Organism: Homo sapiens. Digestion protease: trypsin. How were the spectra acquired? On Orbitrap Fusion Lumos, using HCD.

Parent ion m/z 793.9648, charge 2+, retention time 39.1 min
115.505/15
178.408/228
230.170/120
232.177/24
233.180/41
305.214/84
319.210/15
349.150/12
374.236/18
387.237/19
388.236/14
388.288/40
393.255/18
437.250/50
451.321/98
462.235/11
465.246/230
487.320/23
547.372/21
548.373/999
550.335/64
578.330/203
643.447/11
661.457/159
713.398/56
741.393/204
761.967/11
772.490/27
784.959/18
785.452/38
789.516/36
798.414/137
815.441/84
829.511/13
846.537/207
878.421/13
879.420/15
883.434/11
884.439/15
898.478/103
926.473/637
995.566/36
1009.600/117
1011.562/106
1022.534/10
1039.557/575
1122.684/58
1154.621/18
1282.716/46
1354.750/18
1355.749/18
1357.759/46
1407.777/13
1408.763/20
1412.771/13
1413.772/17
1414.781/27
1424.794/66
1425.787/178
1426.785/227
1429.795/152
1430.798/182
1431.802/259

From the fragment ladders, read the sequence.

Precursor m/z 793.9648 at 2+ works out to 1585.915 Da neutral mass.

From the C-terminus, the y series, with water plus one proton (19.018) as its origin:
y1 451.321: +432.303 = K(+304.21)
y2 548.373: +97.052 = P
y3 661.457: +113.084 = L/I
y4 789.516: +128.059 = Q
y5 846.537: +57.021 = G
y6 1009.600: +163.063 = Y
y7 1122.684: +113.084 = L/I
What remains between the final y ion and the whole peptide (MH+)? 464.24 = C(+57.02) with the terminal +304.21

b series read N-terminus first; origin at a proton (1.007):
b1 465.246: +464.239 = C(+57.02) with the terminal +304.21
b2 578.330: +113.084 = L/I
b3 741.393: +163.063 = Y
b4 798.414: +57.021 = G
b5 926.473: +128.059 = Q
b6 1039.557: +113.084 = L/I
Beyond the last b ion, up to the whole peptide (MH+, less water): 529.35 = a gap that may be K(+304.21) + P (this step gives no order)

Sequence matched: [TMTpro]-C[Carbamidomethyl]LYGQLPK[TMTpro] (theoretical mass 1585.915 Da). The ladders do not distinguish L from I.

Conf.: firm, 99%
Peaks accounted for: tag ion (305.214) | internal YGQ (349.150) | a1 (437.250) | y1 (451.321) | internal LYGQ (462.235) | b1 (465.246) | y2 (548.373) | a2 (550.335) | b2 (578.330) | y3-H2O (643.447) | y3 (661.457) | a3 (713.398) | b3 (741.393) | y4-NH3 (772.490) | p-H2O^2+ (784.959) | p-NH3^2+ (785.452) | y4 (789.516) | b4 (798.414) | y5-NH3 (829.511) | y5 (846.537) | a5 (898.478) | b5 (926.473) | y6 (1009.600) | a6 (1011.562) | b6-NH3 (1022.534) | b6 (1039.557) | y7 (1122.684)